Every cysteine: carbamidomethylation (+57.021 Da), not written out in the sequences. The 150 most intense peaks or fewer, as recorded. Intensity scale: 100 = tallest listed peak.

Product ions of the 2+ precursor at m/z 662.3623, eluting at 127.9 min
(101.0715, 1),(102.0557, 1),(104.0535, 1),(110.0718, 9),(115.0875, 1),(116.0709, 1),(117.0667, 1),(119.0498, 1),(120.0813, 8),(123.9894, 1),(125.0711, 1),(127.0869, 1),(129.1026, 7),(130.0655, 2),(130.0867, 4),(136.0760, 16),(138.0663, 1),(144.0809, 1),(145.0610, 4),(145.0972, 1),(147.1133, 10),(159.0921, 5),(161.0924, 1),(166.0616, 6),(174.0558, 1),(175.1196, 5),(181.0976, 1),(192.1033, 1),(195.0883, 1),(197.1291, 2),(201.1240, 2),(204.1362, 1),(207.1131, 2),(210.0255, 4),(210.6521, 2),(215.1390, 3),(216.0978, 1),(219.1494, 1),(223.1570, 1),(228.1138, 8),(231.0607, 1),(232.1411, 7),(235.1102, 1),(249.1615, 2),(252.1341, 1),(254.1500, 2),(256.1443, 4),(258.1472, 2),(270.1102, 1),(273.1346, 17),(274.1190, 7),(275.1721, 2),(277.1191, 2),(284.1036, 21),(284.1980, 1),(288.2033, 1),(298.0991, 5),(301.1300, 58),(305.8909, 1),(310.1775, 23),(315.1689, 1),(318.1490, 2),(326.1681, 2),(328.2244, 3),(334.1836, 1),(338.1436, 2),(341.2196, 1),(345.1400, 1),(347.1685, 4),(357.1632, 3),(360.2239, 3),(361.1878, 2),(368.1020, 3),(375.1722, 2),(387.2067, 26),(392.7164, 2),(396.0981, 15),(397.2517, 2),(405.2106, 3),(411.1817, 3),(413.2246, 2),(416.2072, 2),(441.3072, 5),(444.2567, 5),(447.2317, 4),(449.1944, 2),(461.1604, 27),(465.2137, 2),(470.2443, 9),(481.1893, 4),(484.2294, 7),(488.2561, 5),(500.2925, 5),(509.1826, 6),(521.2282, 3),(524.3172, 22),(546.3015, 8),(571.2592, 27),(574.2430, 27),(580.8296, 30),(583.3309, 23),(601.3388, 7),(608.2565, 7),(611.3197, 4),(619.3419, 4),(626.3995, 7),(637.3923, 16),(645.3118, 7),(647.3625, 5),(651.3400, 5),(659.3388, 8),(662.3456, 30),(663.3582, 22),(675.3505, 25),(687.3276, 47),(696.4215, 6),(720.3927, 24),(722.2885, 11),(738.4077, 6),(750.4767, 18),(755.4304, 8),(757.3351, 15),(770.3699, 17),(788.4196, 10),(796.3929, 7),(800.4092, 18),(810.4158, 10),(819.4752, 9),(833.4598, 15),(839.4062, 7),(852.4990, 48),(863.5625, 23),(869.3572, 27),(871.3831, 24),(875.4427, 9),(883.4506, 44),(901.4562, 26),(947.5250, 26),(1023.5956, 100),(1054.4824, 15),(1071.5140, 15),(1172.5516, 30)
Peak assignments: 1023.5956 y8, 301.1300 b2, 687.3276 b5, 883.4506 b7-H2O, 580.8296 y9++, 461.1604 b3, 574.2430 b4, 901.4562 b7, 387.2067 internal CLI, 863.5625 y7, 310.1775 y2, 800.4092 b6, 750.4767 y6, 273.1346 a2, 637.3923 y5, 136.0760 imm(Y), 147.1133 y1, 110.0718 imm(H), 659.3388 a5, 129.1026 y1-H2O, 298.0991 internal HC, 441.3072 internal LIIT, 500.2925 internal CLII, 130.0867 y1-NH3, 411.1817 internal HCL, 215.1390 internal IT, 328.2244 internal IIT, 197.1291 internal IT-H2O
Match: YHCLIITLYK
Match confidence: 0.99
Other candidates: nothing close
Mods: only the fixed ones | Formula: C63H98N14O15S | Calculated monoisotopic mass: 1322.7057 Da | Precursor error: +3.3 ppm | Intensity explained: 43% | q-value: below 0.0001 | Organism: Toxoplasma gondii | Measured neutral mass: 1322.710 Da | Order not shown by the fragments: none

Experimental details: Species listed for the study: Homo sapiens and Toxoplasma gondii RH. The sample: strain: RH AP2XII-1 mAID / AP2XI-2 mAID; material: infected human foreskin fibroblast cells; genotype: AP2XII-1 and AP2XI-2 conditional double knockdown (auxin-inducible degron); treatment: indole-3-acetic acid (AP2 depletion); time: 48 h; medium: DMEM with 10% fetal bovine serum. The peptides come from proteins digested with trypsin. Spectra were acquired on Q Exactive HF.